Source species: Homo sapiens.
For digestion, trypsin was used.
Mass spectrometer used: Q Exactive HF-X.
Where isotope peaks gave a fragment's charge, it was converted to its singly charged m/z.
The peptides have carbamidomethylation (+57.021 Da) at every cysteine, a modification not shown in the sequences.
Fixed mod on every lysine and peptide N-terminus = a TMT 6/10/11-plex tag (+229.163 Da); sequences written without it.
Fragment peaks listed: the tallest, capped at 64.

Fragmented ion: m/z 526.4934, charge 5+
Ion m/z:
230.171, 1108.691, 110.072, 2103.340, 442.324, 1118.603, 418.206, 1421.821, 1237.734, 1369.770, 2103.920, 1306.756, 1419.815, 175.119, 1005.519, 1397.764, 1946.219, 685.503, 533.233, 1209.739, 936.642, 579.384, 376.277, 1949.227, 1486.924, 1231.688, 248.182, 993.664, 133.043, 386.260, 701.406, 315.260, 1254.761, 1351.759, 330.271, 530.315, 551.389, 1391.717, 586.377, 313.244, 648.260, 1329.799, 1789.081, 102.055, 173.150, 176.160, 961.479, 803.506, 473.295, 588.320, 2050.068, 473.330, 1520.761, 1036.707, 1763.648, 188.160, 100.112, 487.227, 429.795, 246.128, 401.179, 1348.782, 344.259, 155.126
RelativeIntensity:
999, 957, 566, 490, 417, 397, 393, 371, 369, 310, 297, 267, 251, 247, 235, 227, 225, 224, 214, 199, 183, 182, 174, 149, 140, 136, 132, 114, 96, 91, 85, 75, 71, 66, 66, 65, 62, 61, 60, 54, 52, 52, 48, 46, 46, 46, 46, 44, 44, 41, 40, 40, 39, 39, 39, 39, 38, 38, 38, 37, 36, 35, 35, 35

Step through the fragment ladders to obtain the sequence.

Precursor m/z 526.4934, charge 5+, neutral mass 2627.431 Da.

Reading the y ions from the C-terminus, with water plus a proton (19.018) as the start:
y1 175.119: +156.101 = R
y3 418.206: +243.087 = tentatively D + Q, or E + N, or G + W, order unknown
y4 533.233: +115.027 = perhaps D
y5 648.260: +115.027 = D
y6 1005.519: +357.259 = K(+229.16)
y7 1118.603: +113.084 = L/I
y8 1231.688: +113.085 = L/I
y9 1391.717: +160.029 = C(+57.02)
y10 1520.761: +129.044 = E
y? 2050.068: +529.307 = residues not identified by this step
Gap from the last y ion to MH+: 578.37 = residues not identified by this step

Series: b; read from: N-terminus; start: a proton (1.007):
b2 442.324: +441.317 = tentatively L/I + V, after taking off the terminal +229.16, order unknown
b3 579.384: +137.060 = H
b4 936.642: +357.258 = K(+229.16)
b5 993.664: +57.022 = G
b6 1108.691: +115.027 = D
b7 1237.734: +129.043 = E
b8 1397.764: +160.030 = C(+57.02)

Reading, N- to C-terminus: <gap 441.317>HKGDECLLKD<gap 115.027><gap 243.087>R (unresolved stretches are given as masses). Mass does not tell L from I, so L stands for either.

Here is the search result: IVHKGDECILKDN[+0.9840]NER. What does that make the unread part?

Gap 441.317 -> [+229.1629]-IV (441.315)
Gap 115.027 -> N[+0.9840] (115.027)
Gap 243.087 -> NE (243.086)
Total: 2627.431 Da calculated, 2627.431 Da from the precursor.

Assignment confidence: very strong, 99%
Peaks accounted for: 175.119 y1, 418.206 y3, 533.233 y4, 648.260 y5, 1005.519 y6, 1118.603 y7, 1231.688 y8, 1391.717 y9, 1520.761 y10, 2050.068 y13, 442.324 b2, 579.384 b3, 936.642 b4, 993.664 b5, 1108.691 b6, 1237.734 b7, 1397.764 b8, 401.179 y3-NH3, 315.260 a1, 551.389 a3, 1209.739 a7, 1369.770 a8, 473.295 internal KD, 530.315 internal KGD, 586.377 internal LKD, 588.320 internal KDN[+0.9840], 701.406 internal LKDN[+0.9840], 102.055 immonium E, 110.072 immonium H, 133.043 immonium C(cam), 230.171 tag ion